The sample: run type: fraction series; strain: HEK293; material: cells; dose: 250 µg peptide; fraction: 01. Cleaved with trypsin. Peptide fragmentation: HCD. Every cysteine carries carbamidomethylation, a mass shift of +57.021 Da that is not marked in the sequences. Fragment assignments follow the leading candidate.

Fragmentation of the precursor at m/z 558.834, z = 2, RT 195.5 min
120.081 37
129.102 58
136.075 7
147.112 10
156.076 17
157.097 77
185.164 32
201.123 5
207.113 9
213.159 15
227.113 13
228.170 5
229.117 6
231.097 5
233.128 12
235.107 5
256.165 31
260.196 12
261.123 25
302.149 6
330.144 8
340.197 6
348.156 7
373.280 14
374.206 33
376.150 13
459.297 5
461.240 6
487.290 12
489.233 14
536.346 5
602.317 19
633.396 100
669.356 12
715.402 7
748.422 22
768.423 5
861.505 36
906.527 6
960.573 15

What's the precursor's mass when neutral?
1115.653 Da, obtained as 2 × (m/z − 1.00728).

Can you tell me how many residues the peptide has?
A total of 9 residues.

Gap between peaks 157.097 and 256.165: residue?
The gap amounts to 99.068; the matching residue is valine (V) at residue mass 99.068.

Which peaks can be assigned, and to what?
147.11 -> y1, 260.20 -> y2, 373.28 -> y3, 536.35 -> y4, 633.40 -> y5, 748.42 -> y6, 861.51 -> y7, 960.57 -> y8, 157.10 -> b1, 256.17 -> b2, 129.10 -> a1, 228.17 -> a2, 185.16 -> int VL-CO, 201.12 -> int LD-CO, 213.16 -> int VL, 229.12 -> int LD, 233.13 -> int PY-CO, 261.12 -> int PY, 374.21 -> int PYL, 376.15 -> int DPY, 487.29 -> int PYLL, 489.23 -> int LDPY, 136.08 -> immonium Y

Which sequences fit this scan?
- [Carbamyl]-LVLDPYLLK 0.99

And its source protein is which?
Small ribosomal subunit protein uS17m (MRPS17, Q9Y2R5), residues 33 to 41.

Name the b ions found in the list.
b1 and b2.